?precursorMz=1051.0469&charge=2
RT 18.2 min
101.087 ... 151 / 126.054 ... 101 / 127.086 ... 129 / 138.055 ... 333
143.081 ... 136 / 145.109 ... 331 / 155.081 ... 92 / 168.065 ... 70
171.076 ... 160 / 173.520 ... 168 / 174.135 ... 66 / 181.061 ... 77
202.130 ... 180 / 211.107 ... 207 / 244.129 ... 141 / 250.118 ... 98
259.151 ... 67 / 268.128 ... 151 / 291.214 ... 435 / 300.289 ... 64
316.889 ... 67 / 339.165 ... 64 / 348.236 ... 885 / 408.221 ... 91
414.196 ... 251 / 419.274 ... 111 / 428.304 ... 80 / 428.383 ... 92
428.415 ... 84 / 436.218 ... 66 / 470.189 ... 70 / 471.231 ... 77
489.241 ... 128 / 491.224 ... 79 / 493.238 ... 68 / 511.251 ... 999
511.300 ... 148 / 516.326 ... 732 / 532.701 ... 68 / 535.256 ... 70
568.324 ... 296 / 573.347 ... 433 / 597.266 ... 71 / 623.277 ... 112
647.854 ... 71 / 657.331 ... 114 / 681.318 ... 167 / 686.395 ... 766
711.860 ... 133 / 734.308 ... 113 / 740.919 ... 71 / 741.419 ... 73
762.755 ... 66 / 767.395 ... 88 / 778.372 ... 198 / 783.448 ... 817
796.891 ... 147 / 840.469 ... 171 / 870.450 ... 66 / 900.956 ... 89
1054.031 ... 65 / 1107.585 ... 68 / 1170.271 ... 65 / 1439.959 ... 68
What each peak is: y1 +K(itraq4) = 291.214 | y2 +G = 348.236 | y3 +A = 419.274 | y4 +P = 516.326 | y5 +G = 573.347 | y6 +P(ox) = 686.395 | y7 +P = 783.448 | y8 +G = 840.469 | y11 +GPP(ox) = 1107.585 | y16^2 = 767.395 | y19^2 +PP(ox)G = 900.956 | b4 = 511.300 | b5 +G = 568.324 | GP-28 internal = 127.086 | P(ox)G-28 internal = 143.081 | GP internal = 155.081 | P(ox)G internal = 171.076 | PP(ox) internal = 211.107 | GPP(ox) internal = 268.128 | AGPP(ox) internal = 339.165 | PP(ox)GPA internal = 436.218 | PP(ox)GPAG internal = 493.238 | whole tag = 145.109
Candidate: (itraq4)-VGPP(ox)GPSGNAGPP(ox)GPP(ox)GPAGK(itraq4)
Conf.: moderate
Precursor neutral mass: 2100.079 Da

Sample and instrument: Origin (species): Homo sapiens. Sample conditions: material: brain vessel tissue; groups in itraq mix: control and three intracranial aneurysm subgroups (pooled). Peptides were produced with trypsin as the protease. Data were collected with HCD fragmentation on LTQ Orbitrap.